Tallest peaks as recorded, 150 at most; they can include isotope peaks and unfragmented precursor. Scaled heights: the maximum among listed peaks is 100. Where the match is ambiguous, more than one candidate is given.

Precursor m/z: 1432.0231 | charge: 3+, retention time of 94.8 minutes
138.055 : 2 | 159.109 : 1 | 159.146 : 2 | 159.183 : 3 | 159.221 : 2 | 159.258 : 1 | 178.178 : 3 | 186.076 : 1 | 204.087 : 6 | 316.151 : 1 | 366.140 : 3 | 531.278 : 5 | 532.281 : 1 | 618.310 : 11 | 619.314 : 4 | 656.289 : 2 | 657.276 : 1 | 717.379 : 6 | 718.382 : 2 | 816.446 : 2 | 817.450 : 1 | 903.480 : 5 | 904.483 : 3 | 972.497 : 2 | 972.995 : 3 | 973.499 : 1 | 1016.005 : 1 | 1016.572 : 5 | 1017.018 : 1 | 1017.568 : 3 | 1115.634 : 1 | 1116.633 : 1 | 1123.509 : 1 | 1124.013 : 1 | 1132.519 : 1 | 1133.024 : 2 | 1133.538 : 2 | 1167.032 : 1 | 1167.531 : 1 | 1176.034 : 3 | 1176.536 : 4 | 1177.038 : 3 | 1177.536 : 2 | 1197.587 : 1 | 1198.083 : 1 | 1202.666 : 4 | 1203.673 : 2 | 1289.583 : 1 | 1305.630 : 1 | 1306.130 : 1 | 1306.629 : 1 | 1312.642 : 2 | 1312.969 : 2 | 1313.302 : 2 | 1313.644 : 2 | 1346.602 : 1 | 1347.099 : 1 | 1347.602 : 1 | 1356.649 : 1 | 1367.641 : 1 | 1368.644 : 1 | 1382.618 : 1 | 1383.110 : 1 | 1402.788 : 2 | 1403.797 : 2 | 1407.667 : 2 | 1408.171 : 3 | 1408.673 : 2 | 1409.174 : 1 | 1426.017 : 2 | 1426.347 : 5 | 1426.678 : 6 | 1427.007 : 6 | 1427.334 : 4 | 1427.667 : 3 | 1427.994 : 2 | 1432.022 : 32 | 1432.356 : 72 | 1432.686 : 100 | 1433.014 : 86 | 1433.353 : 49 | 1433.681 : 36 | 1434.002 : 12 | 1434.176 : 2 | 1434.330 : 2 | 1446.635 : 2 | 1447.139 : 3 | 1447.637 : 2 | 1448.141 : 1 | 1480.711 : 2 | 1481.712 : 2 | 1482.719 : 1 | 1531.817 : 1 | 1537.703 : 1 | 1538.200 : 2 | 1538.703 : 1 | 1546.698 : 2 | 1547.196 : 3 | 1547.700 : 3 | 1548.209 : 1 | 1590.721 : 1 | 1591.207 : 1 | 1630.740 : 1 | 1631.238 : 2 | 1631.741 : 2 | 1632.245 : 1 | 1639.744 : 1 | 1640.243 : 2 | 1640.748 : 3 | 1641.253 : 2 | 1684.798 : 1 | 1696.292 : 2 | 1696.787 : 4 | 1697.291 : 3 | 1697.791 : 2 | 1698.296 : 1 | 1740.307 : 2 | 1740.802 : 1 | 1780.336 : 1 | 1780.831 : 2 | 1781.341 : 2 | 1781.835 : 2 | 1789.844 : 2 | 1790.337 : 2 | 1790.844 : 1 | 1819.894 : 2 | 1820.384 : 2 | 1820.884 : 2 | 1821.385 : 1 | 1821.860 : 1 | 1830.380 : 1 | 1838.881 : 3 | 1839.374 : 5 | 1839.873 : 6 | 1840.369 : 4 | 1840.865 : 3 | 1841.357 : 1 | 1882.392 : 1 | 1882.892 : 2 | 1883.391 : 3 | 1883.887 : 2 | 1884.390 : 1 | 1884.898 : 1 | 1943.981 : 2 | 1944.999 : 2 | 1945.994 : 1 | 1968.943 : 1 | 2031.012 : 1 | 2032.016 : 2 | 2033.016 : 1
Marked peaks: y5 (531.278); y6 +S (618.310); y7 +V (717.379); y8 +V (816.446); y9 +S (903.480); y10 +L (1016.572); y11 +V (1115.634); y12 +S (1202.666); y14 +SL (1402.788); y15 +E (1531.817); y19 (1943.981); y19 2+ (972.497); y20 +S (2031.012); y20 2+ (1016.005); y23 2+ +Q[Deamidated]SF (1197.587); y25 2+ +TD (1305.630); y27 2+ +GF (1407.667); y34 2+ (1819.894); y37 3+ +PAE (1312.642); b6 (656.289); b12 (1367.641); b13 +L (1480.711); b15 +GF (1684.798); b20 2+ (1132.519); b21 2+ +S (1176.034); b24 2+ +PED (1346.602); b26 2+ +AE (1446.635); b28 2+ +SL (1546.698); b30 2+ +SV (1639.744); b31 2+ +L (1696.292); b34 2+ +SVV (1838.881); b35 2+ +S (1882.392); b20-H2O 2+ (1123.509); b21-H2O 2+ (1167.032); b28-H2O 2+ (1537.703); b30-H2O 2+ (1630.740); b33-H2O 2+ (1780.336); b34-NH3 2+ (1830.380); parent-H2O 3+ (1426.017); parent 3+ (1432.022); y5 M+1 (532.281); y6 M+1 (619.314); y7 M+1 (718.382); y8 M+1 (817.450); y9 M+1 (904.483); y19 2+ M+1 (972.995); y19 2+ M+2 (973.499); y10 M+1 (1017.568); y11 M+1 (1116.633); b20-H2O 2+ M+1 (1124.013); b20 2+ M+1 (1133.024); b21-H2O 2+ M+1 (1167.531); b21 2+ M+1 (1176.536); b21 2+ M+2 (1177.038); b21 2+ M+3 (1177.536); y23 2+ M+1 (1198.083); y12 M+1 (1203.673); y25 2+ M+1 (1306.130); y25 2+ M+2 (1306.629); y37 3+ M+1 (1312.969); y37 3+ M+2 (1313.302); y37 3+ M+3 (1313.644); b24 2+ M+1 (1347.099); b24 2+ M+2 (1347.602); b12 M+1 (1368.644); y14 M+1 (1403.797); y27 2+ M+1 (1408.171); y27 2+ M+2 (1408.673); y27 2+ M+3 (1409.174); parent-H2O 3+ M+1 (1426.347); parent-H2O 3+ M+2 (1426.678); parent-H2O 3+ M+3 (1427.007); parent 3+ M+1 (1432.356); parent 3+ M+2 (1432.686); parent 3+ M+3 (1433.014); b26 2+ M+1 (1447.139); b26 2+ M+2 (1447.637); b26 2+ M+3 (1448.141); b13 M+1 (1481.712); b13 M+2 (1482.719); b28-H2O 2+ M+1 (1538.200); b28-H2O 2+ M+2 (1538.703); b28 2+ M+1 (1547.196); b28 2+ M+2 (1547.700); b28 2+ M+3 (1548.209); b30-H2O 2+ M+1 (1631.238); b30-H2O 2+ M+2 (1631.741); b30-H2O 2+ M+3 (1632.245); b30 2+ M+1 (1640.243); b30 2+ M+2 (1640.748); b30 2+ M+3 (1641.253); b31 2+ M+1 (1696.787); b31 2+ M+2 (1697.291); b31 2+ M+3 (1697.791); b33-H2O 2+ M+1 (1780.831); b33-H2O 2+ M+2 (1781.341); b33-H2O 2+ M+3 (1781.835); y34 2+ M+1 (1820.384); y34 2+ M+2 (1820.884); y34 2+ M+3 (1821.385); b34 2+ M+1 (1839.374); b34 2+ M+2 (1839.873); b34 2+ M+3 (1840.369); b35 2+ M+1 (1882.892); b35 2+ M+2 (1883.391); b35 2+ M+3 (1883.887); y19 M+1 (1944.999); y19 M+2 (1945.994); y20 M+1 (2032.016); y20 M+2 (2033.016)
First choice: TQEPAEPQ[Deamidated]KDELLGFTDQ[Deamidated]SFSPEDAESLSVLSVVSPDTAK 0.90
Monoisotopic mass: 4293.0224 Da
Matched intensity: 77%
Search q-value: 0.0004
From protein: Microtubule-associated protein 1A (Map1a, Q9QYR6)
Protein positions: 1113-1152
Species: Mus musculus
Measured neutral mass: 4293.047 Da

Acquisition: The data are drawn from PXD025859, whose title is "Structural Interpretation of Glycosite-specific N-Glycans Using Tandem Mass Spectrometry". Experimental condition: organism: Mus musculus; material: brain; treatment: sialidase. Enzymatic digestion was performed using trypsin. Instrument: Orbitrap Fusion Lumos; fragmentation: HCD.